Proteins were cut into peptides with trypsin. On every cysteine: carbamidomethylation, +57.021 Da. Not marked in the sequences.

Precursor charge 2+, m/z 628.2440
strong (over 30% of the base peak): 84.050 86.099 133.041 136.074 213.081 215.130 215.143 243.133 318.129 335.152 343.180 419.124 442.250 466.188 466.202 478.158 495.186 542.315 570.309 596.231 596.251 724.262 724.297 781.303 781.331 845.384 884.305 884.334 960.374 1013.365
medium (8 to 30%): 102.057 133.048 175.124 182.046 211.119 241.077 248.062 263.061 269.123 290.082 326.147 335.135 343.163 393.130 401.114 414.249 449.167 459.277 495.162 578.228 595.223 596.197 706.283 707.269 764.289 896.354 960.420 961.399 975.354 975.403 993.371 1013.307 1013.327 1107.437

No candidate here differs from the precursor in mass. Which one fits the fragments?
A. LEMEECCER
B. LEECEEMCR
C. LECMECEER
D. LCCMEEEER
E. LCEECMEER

Candidate B, LEECEEMCR. b and y ions matched to peaks: 3 for A, 8 for B, 3 for C, 1 for D and 2 for E.

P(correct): 0.99
Fragment assignments:
| m/z | ion |
|---|---|
| 175.124 | y1 |
| 335.152 | y2 |
| 466.188 | y3 |
| 595.223 | y4 |
| 724.262 | y5 |
| 884.305 | y6 |
| 1013.365 | y7 |
| 243.133 | b2 |
| 318.129 | y2-NH3 |
| 449.167 | y3-NH3 |
| 578.228 | y4-NH3 |
| 706.283 | y5-H2O |
| 707.269 | y5-NH3 |
| 215.143 | a2 |
| 401.114 | int. EEC-H2O |
| 419.124 | int. EEC |
| 86.099 | imm. L/I |
| 102.057 | imm. E |
| 133.041 | imm. C(cam) |